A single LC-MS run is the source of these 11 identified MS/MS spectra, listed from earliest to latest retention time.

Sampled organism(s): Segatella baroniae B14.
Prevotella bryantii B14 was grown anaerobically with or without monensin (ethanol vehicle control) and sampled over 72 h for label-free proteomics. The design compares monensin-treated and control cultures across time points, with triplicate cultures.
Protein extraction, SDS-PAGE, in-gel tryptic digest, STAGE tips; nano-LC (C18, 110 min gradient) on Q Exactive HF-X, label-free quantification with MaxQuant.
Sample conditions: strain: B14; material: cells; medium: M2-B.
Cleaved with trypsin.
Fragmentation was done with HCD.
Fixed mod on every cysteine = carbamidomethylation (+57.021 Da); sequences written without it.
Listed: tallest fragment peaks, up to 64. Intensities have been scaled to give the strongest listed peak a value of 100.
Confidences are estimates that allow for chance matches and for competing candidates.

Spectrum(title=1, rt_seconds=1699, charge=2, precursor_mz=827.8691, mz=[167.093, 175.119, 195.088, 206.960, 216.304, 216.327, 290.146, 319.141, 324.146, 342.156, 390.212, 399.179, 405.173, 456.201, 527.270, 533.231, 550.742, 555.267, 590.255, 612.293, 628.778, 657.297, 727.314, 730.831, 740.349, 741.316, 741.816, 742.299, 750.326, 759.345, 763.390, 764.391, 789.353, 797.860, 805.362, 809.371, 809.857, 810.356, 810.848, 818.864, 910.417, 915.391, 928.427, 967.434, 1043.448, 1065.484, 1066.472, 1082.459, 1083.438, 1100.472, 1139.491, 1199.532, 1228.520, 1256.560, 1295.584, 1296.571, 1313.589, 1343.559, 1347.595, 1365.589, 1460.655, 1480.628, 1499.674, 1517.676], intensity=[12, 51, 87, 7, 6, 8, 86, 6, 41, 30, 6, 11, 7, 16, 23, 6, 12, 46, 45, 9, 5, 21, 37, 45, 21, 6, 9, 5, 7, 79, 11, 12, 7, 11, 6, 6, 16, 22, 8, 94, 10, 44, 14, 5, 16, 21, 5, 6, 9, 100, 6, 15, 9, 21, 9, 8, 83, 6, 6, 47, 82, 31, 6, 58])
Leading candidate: HGFGGVGQSTHGQDDR
Reliability: high, 99%
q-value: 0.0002 | Species: Segatella baroniae | Observed mass: 1653.724 Da | Stretches of unproven order: S9-T10
Labelled peaks: [(167.09, "a(2)"), (175.12, "y(1)"), (195.09, "b(2)"), (290.15, "y(2)"), (319.14, "internal GFGG"), (324.15, "b(3)-H2O"), (342.16, "b(3)"), (399.18, "b(4)"), (405.17, "y(3)"), (456.20, "b(5)"), (527.27, "a(6)"), (533.23, "y(4)"), (550.74, "y(10)²⁺"), (555.27, "b(6)"), (590.26, "y(5)"), (612.29, "b(7)"), (628.78, "y(12)²⁺"), (657.30, "y(13)²⁺"), (727.31, "y(6)"), (730.83, "y(14)²⁺"), (740.35, "b(8)"), (750.33, "y(15)-H2O²⁺"), (759.35, "y(15)²⁺"), (809.37, "b(9)-H2O"), (810.36, "b(9)-NH3"), (818.86, "parent-H2O²⁺"), (910.42, "b(10)-H2O"), (915.39, "y(8)"), (928.43, "b(10)"), (1043.45, "y(9)"), (1065.48, "b(11)"), (1082.46, "y(10)-H2O"), (1083.44, "y(10)-NH3"), (1100.47, "y(10)"), (1199.53, "y(11)"), (1256.56, "y(12)"), (1295.58, "y(13)-H2O"), (1296.57, "y(13)-NH3"), (1313.59, "y(13)"), (1347.60, "b(14)-H2O"), (1365.59, "b(14)"), (1460.66, "y(14)"), (1480.63, "b(15)"), (1499.67, "y(15)-H2O"), (1517.68, "y(15)")]

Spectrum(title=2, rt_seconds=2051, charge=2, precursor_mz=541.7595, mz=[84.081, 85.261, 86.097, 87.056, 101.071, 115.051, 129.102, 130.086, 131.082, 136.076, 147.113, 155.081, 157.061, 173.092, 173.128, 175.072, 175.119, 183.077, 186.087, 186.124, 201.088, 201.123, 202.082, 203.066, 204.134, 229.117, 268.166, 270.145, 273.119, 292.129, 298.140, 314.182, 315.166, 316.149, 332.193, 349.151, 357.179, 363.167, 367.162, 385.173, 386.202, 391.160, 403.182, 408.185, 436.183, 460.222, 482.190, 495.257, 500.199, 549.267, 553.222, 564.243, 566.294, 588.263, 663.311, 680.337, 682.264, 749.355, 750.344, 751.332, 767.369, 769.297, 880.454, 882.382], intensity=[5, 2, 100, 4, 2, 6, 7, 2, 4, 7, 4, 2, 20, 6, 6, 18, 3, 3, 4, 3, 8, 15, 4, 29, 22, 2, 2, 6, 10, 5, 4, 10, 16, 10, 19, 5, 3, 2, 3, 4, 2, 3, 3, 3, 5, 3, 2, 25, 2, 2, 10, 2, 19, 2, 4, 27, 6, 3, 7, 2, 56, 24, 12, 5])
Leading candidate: SDLSNAYQGK
Reliability: high, 99%
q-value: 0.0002 | Species: Segatella baroniae | Observed mass: 1081.504 Da | Stretches of unproven order: S1-D2
Labelled peaks: [(84.08, "Imm-K-NH3"), (86.10, "Imm-L/I"), (87.06, "Imm-N"), (101.07, "Imm-Q"), (129.10, "y(1)-H2O"), (130.09, "y(1)-NH3"), (136.08, "Imm-Y"), (147.11, "y(1)"), (173.13, "internal LS-CO"), (175.07, "a(2)"), (186.09, "internal NA"), (186.12, "y(2)-H2O"), (201.12, "internal LS"), (202.08, "internal SN"), (203.07, "b(2)"), (204.13, "y(2)"), (229.12, "internal DL"), (273.12, "internal SNA"), (292.13, "internal YQ"), (298.14, "b(3)-H2O"), (314.18, "y(3)-H2O"), (315.17, "y(3)-NH3"), (316.15, "b(3)"), (332.19, "y(3)"), (349.15, "internal NAY"), (363.17, "internal AYQ"), (385.17, "b(4)-H2O"), (386.20, "internal LSNA"), (403.18, "b(4)"), (436.18, "internal SNAY"), (495.26, "y(4)"), (500.20, "b(5)-NH3"), (549.27, "y(5)-NH3"), (566.29, "y(5)"), (588.26, "b(6)"), (663.31, "y(6)-NH3"), (680.34, "y(6)"), (749.36, "y(7)-H2O"), (750.34, "y(7)-NH3"), (751.33, "b(7)"), (767.37, "y(7)"), (880.45, "y(8)")]

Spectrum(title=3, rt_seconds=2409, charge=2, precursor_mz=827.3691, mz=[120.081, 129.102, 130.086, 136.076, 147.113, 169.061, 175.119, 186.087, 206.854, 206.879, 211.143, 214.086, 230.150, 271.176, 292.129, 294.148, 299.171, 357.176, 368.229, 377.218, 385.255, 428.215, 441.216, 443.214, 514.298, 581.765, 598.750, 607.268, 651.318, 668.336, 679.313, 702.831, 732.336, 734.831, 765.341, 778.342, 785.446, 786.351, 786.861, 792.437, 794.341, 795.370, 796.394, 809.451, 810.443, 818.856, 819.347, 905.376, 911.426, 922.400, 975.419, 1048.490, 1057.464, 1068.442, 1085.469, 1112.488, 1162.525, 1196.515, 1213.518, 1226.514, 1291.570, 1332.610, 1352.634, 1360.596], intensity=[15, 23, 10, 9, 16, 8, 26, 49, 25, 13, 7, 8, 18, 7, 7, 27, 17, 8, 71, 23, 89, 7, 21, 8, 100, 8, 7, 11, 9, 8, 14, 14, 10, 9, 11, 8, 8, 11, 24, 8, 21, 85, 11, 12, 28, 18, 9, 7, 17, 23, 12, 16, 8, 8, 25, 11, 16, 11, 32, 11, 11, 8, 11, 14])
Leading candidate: ANLENHDQYQFM[+15.9949]K
Reliability: high, 99%
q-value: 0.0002 | Species: Segatella baroniae | Observed mass: 1652.724 Da | Stretches of unproven order: A1-N2
Labelled peaks: [(120.08, "Imm-F"), (129.10, "y(1)-H2O"), (130.09, "y(1)-NH3"), (136.08, "Imm-Y"), (147.11, "y(1)"), (169.06, "b(2)-NH3"), (186.09, "b(2)"), (230.15, "y(2)-CH4SO"), (271.18, "a(3)"), (294.15, "y(2)"), (299.17, "b(3)"), (357.18, "internal NLE"), (377.22, "y(3)-CH4SO"), (428.22, "b(4)"), (441.22, "y(3)"), (598.75, "b(10)-NH3²⁺"), (607.27, "b(10)²⁺"), (651.32, "a(6)"), (668.34, "y(5)-CH4SO"), (679.31, "b(6)"), (702.83, "y(11)-CH4SO²⁺"), (732.34, "y(5)"), (734.83, "y(11)²⁺"), (794.34, "b(7)"), (795.37, "parent-CH4SO²⁺"), (796.39, "y(6)-CH4SO"), (818.86, "parent-NH3²⁺"), (905.38, "b(8)-NH3"), (911.43, "y(7)-CH4SO"), (922.40, "b(8)"), (975.42, "y(7)"), (1048.49, "y(8)-CH4SO"), (1057.46, "a(9)"), (1068.44, "b(9)-NH3"), (1085.47, "b(9)"), (1112.49, "y(8)"), (1162.53, "y(9)-CH4SO"), (1196.52, "b(10)-NH3"), (1213.52, "b(10)"), (1226.51, "y(9)"), (1291.57, "y(10)-CH4SO"), (1360.60, "b(11)")]

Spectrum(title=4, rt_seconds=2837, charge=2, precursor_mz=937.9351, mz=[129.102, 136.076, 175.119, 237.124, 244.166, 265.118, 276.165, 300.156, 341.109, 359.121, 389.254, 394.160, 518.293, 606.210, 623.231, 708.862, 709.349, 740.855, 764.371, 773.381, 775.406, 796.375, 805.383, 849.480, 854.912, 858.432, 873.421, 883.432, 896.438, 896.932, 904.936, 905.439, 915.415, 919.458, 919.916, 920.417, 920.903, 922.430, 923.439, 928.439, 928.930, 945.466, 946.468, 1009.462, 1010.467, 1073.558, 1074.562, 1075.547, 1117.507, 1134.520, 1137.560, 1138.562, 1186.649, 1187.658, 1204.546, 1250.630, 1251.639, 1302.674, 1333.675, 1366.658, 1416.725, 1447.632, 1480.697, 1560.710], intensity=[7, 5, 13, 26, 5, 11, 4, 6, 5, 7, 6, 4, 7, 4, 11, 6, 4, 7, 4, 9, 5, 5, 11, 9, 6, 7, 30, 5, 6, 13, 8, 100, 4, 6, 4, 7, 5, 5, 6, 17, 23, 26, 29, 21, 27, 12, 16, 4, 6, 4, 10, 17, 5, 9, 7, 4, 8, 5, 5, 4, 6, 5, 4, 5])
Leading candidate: QWLNESGSSNHNQFAR
Reliability: fairly high, 90%
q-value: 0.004 | Species: Segatella baroniae | Observed mass: 1873.856 Da | Stretches of unproven order: Q1-W2, N4-E5, G7-A15
Labelled peaks: [(175.12, "y(1)"), (928.93, "parent-H2O²⁺"), (1117.51, "y(10)"), (1204.55, "y(11)"), (1447.63, "y(13)"), (1560.71, "y(14)")]
Looks chimeric with: TYENDLKSM[+15.9949]QEELTR/2 at m/z 936.94, with b(2) 265.12, y(2) 276.17, y(3) 389.25, b(3) 394.16, y(4) 518.29, b(5) 623.23, y(7) 922.43, y(8) 1009.46, y(9) 1137.56

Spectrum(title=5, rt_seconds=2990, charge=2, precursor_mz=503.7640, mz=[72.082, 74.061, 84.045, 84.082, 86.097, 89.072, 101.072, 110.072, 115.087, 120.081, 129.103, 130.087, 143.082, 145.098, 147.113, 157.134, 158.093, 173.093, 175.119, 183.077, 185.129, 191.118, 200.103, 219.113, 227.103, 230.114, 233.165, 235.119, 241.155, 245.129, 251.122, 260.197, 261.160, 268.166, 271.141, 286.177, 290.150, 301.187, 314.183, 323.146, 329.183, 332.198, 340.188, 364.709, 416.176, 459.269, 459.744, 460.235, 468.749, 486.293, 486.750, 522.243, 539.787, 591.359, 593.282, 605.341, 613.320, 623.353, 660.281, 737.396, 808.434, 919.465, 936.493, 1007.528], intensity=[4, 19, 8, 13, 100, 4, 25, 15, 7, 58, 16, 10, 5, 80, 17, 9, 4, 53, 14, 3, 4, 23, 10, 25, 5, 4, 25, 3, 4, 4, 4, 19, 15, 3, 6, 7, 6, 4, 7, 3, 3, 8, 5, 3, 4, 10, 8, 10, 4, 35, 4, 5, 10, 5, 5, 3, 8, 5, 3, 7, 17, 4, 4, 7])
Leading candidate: MFHPFVTK
Reliability: fairly high, 90%
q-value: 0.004 | Species: Segatella baroniae | Observed mass: 1005.513 Da | Stretches of unproven order: M1-F2, P4-T7
Labelled peaks: [(72.08, "Imm-V"), (74.06, "Imm-T"), (84.08, "Imm-K-NH3"), (110.07, "Imm-H"), (120.08, "Imm-F"), (129.10, "y(1)-H2O"), (130.09, "y(1)-NH3"), (147.11, "y(1)"), (251.12, "a(2)"), (364.71, "y(6)²⁺"), (416.18, "b(3)"), (591.36, "y(5)")]
Looks chimeric with: TAIFAAQANHPELK/3 at m/z 504.27, with b(2) 173.09, y(2) 260.20, b(3) 286.18, y(4) 486.29, y(5) 623.35, y(6) 737.40, y(7) 808.43, y(8) 936.49, y(9) 1007.53

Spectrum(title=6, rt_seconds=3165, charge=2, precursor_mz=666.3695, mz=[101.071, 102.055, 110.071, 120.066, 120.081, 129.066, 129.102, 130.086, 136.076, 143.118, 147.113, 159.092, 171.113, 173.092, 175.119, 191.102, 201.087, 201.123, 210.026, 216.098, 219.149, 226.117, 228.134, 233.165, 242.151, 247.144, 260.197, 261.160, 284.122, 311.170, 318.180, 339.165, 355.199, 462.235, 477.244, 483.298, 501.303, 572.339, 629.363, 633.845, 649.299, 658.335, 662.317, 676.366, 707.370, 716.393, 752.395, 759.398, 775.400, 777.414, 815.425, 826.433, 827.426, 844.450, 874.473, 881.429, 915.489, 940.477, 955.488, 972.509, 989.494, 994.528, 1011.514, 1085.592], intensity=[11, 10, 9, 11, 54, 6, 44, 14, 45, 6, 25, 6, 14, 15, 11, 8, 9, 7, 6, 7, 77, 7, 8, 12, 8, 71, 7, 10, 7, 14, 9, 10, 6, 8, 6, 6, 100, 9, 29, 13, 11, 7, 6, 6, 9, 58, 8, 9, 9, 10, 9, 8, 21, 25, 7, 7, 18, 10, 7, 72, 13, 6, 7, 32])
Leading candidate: VFLGAQSGAPGSIK
Reliability: high, 99%
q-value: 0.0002 | Species: Segatella baroniae | Observed mass: 1330.724 Da | Stretches of unproven order: V1-F2, P10-S12
Labelled peaks: [(101.07, "Imm-Q"), (120.08, "Imm-F"), (129.07, "internal GA"), (129.10, "y(1)-H2O"), (130.09, "y(1)-NH3"), (143.12, "internal LG-CO"), (147.11, "y(1)"), (171.11, "internal LG"), (201.12, "internal SI"), (219.15, "a(2)"), (226.12, "internal GAP"), (233.17, "internal FL-CO"), (242.15, "internal LGA"), (247.14, "b(2)"), (260.20, "y(2)"), (261.16, "internal FL"), (318.18, "internal FLG"), (355.20, "internal PGSI"), (501.30, "y(5)"), (572.34, "y(6)"), (629.36, "y(7)"), (716.39, "y(8)"), (826.43, "y(9)-H2O"), (827.43, "y(9)-NH3"), (844.45, "y(9)"), (915.49, "y(10)"), (955.49, "y(11)-NH3"), (972.51, "y(11)"), (1085.59, "y(12)")]
Looks chimeric with: TNKDVLAEWEK/2 at m/z 666.84, with b(2) 216.10, y(3) 462.24, y(5) 662.32, y(6) 775.40, y(8) 989.49

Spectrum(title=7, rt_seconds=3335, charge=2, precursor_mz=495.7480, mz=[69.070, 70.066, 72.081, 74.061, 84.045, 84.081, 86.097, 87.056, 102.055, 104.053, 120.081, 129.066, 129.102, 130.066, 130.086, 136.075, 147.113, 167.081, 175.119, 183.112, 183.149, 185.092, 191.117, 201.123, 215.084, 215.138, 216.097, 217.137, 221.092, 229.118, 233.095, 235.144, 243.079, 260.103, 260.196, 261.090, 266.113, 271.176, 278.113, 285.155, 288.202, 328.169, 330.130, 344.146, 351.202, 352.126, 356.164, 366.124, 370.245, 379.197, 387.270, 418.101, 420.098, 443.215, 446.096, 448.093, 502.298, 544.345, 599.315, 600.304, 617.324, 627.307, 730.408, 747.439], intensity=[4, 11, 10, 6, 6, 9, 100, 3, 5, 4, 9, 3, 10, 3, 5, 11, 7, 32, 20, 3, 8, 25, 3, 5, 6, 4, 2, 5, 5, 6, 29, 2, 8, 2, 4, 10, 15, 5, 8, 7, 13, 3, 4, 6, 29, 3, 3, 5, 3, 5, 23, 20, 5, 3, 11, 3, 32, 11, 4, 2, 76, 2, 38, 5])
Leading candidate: EMIDDVIR
Reliability: high, 99%
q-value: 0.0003 | Species: Segatella baroniae | Observed mass: 989.481 Da | Stretches of unproven order: E1-M2
Labelled peaks: [(72.08, "Imm-V"), (84.05, "Imm-E-H2O"), (86.10, "Imm-L/I"), (102.06, "a(1)"), (104.05, "Imm-M"), (175.12, "y(1)"), (201.12, "internal ID-CO"), (229.12, "internal ID"), (233.10, "a(2)"), (243.08, "b(2)-H2O"), (261.09, "b(2)"), (271.18, "y(2)-NH3"), (288.20, "y(2)"), (330.13, "internal DDV"), (344.15, "internal IDD"), (356.16, "b(3)-H2O"), (370.25, "y(3)-NH3"), (387.27, "y(3)"), (443.22, "internal IDDV"), (502.30, "y(4)"), (599.32, "y(5)-H2O"), (600.30, "y(5)-NH3"), (617.32, "y(5)"), (730.41, "y(6)")]

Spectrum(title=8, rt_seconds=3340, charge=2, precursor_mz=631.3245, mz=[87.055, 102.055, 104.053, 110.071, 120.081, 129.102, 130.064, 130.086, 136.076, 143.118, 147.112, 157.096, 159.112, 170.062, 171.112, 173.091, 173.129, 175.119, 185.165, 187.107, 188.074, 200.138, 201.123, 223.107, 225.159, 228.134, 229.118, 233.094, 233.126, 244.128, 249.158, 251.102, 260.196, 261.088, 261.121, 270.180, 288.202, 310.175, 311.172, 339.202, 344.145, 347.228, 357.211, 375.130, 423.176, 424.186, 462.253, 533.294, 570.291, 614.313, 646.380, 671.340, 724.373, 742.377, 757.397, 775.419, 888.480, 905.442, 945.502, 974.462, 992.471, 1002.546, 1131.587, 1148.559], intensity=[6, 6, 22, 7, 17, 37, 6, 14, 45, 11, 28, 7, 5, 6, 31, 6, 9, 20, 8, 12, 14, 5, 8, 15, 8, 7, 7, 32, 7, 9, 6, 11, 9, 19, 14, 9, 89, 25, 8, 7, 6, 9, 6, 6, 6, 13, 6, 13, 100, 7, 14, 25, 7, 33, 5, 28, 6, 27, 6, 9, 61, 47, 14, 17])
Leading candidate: LGVSYATPYYK
Reliability: high, 99%
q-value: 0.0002 | Species: Segatella baroniae | Observed mass: 1260.634 Da | Stretches of unproven order: P8-Y9
Labelled peaks: [(129.10, "y(1)-H2O"), (130.09, "y(1)-NH3"), (136.08, "Imm-Y"), (143.12, "a(2)"), (147.11, "y(1)"), (157.10, "internal GV"), (159.11, "internal VS-CO"), (171.11, "b(2)"), (173.09, "internal AT"), (187.11, "internal VS"), (223.11, "internal SY-CO"), (233.09, "internal SY-H2O"), (233.13, "internal PY-CO"), (244.13, "internal GVS"), (251.10, "internal SY"), (261.12, "internal PY"), (270.18, "b(3)"), (310.18, "y(2)"), (339.20, "b(4)-H2O"), (357.21, "b(4)"), (424.19, "internal PYY"), (570.29, "y(4)"), (671.34, "y(5)"), (742.38, "y(6)"), (905.44, "y(7)"), (974.46, "y(8)-H2O"), (992.47, "y(8)"), (1148.56, "y(10)")]
Looks chimeric with: MEGGIEIADTVK/2 at m/z 631.82, with b(2) 261.09, y(3) 347.23, b(4) 375.13, y(4) 462.25, y(5) 533.29, y(6) 646.38, y(7) 775.42, y(10) 1002.55, y(11) 1131.59

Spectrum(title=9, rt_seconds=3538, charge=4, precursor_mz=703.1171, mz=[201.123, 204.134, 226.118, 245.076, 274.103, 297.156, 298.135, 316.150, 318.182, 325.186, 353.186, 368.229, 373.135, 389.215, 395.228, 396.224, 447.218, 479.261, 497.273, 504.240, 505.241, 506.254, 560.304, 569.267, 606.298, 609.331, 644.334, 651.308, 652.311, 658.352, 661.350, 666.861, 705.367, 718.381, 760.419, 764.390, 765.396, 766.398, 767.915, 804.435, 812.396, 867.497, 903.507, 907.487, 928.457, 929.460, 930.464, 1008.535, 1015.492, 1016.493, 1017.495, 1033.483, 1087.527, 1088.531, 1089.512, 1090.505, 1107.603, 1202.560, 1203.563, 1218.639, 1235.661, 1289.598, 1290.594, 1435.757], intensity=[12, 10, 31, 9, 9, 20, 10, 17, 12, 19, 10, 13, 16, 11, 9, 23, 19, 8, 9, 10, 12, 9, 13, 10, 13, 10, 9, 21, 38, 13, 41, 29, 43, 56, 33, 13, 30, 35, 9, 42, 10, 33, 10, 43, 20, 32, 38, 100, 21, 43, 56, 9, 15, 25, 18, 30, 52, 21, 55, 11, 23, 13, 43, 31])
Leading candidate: VPTHAAQVVDEQVPDNNKPIYVTFK
Reliability: fairly high, 90%
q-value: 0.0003 | Species: Segatella baroniae | Observed mass: 2808.439 Da | Stretches of unproven order: V1-Q7, D10-Q12, P14-K18, P19-V22, T23-K25
Labelled peaks: [(353.19, "b(7)²⁺"), (395.23, "y(3)"), (479.26, "y(12)³⁺"), (705.37, "b(7)"), (718.38, "y(12)²⁺"), (767.92, "y(13)²⁺"), (804.44, "b(8)"), (867.50, "y(7)"), (903.51, "b(9)"), (1435.76, "y(12)")]
Looks chimeric with: APQVTFVTIENGK/2 at m/z 702.38, with y(2) 204.13, b(3) 297.16, b(4) 396.22, y(4) 447.22, b(5) 497.27, y(5) 560.30, y(6) 661.35, y(7) 760.42, y(8) 907.49, y(9) 1008.54, y(10) 1107.60, y(11) 1235.66

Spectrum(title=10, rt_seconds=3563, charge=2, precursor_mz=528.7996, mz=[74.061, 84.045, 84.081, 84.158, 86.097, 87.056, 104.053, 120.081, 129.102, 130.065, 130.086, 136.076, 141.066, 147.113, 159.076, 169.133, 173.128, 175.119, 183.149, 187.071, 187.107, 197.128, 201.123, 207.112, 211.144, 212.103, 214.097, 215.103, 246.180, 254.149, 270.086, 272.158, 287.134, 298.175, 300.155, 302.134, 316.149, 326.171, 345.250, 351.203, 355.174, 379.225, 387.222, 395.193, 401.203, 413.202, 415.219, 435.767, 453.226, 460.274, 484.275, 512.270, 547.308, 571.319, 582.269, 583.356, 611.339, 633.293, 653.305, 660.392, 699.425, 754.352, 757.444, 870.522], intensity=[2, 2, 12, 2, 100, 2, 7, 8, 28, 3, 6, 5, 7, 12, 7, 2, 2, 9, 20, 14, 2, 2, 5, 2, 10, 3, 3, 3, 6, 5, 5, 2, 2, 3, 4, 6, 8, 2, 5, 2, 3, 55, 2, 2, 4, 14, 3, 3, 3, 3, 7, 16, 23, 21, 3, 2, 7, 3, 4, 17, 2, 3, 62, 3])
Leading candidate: ADLPISDVVK
Reliability: high, 99%
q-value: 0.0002 | Species: Segatella baroniae | Observed mass: 1055.585 Da | Stretches of unproven order: A1-D2
Labelled peaks: [(84.08, "Imm-K-NH3"), (86.10, "Imm-L/I"), (129.10, "y(1)-H2O"), (130.09, "y(1)-NH3"), (147.11, "y(1)"), (159.08, "a(2)"), (173.13, "internal IS-CO"), (183.15, "internal LP-CO"), (187.07, "b(2)"), (187.11, "internal DV-CO"), (201.12, "internal IS"), (211.14, "internal LP"), (215.10, "internal DV"), (246.18, "y(2)"), (272.16, "a(3)"), (298.18, "internal PIS"), (300.16, "b(3)"), (302.13, "internal SDV"), (316.15, "internal ISD"), (326.17, "internal DLP"), (345.25, "y(3)"), (379.23, "y(7)²⁺"), (401.20, "internal SDVV"), (413.20, "internal PISD"), (415.22, "internal ISDV"), (435.77, "y(8)²⁺"), (460.27, "y(4)"), (484.28, "y(9)-H2O²⁺"), (512.27, "internal PISDV"), (547.31, "y(5)"), (611.34, "internal PISDVV"), (660.39, "y(6)"), (757.44, "y(7)"), (870.52, "y(8)")]
Looks chimeric with: MNKPVEMTAEMFR/3 at m/z 528.58, with y(1) 175.12, y(3) 453.23, y(4) 582.27, y(5) 653.31, y(6) 754.35

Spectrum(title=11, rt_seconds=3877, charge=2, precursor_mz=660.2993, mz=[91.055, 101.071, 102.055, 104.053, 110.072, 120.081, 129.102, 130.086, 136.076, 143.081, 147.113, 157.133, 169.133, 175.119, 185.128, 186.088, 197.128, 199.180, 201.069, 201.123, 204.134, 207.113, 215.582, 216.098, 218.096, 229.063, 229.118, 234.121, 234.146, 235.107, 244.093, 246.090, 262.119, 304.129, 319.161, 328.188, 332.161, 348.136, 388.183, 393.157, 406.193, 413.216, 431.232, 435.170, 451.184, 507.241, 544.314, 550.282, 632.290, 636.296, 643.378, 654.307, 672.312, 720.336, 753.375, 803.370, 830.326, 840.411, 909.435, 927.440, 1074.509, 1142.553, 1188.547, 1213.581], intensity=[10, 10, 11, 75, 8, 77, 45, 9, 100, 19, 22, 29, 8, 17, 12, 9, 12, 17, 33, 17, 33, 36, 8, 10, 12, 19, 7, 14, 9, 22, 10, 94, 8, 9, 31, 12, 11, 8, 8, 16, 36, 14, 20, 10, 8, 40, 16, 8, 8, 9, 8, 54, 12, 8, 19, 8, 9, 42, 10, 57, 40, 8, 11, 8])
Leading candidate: MNFSSVFTSDGK
Reliability: high, 99%
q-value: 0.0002 | Species: Segatella baroniae | Observed mass: 1318.584 Da | Stretches of unproven order: none
Labelled peaks: [(104.05, "Imm-M"), (120.08, "Imm-F"), (129.10, "y(1)-H2O"), (130.09, "y(1)-NH3"), (147.11, "y(1)"), (204.13, "y(2)"), (207.11, "internal FS-CO"), (218.10, "a(2)"), (229.06, "b(2)-NH3"), (234.12, "internal NF-CO"), (235.11, "internal FS"), (246.09, "b(2)"), (262.12, "internal NF"), (319.16, "y(3)"), (388.18, "y(4)-H2O"), (393.16, "b(3)"), (406.19, "y(4)"), (451.18, "internal FTSD"), (507.24, "y(5)"), (636.30, "y(6)-H2O"), (654.31, "y(6)"), (753.38, "y(7)"), (840.41, "y(8)"), (909.44, "y(9)-H2O"), (927.44, "y(9)"), (1074.51, "y(10)"), (1188.55, "y(11)")]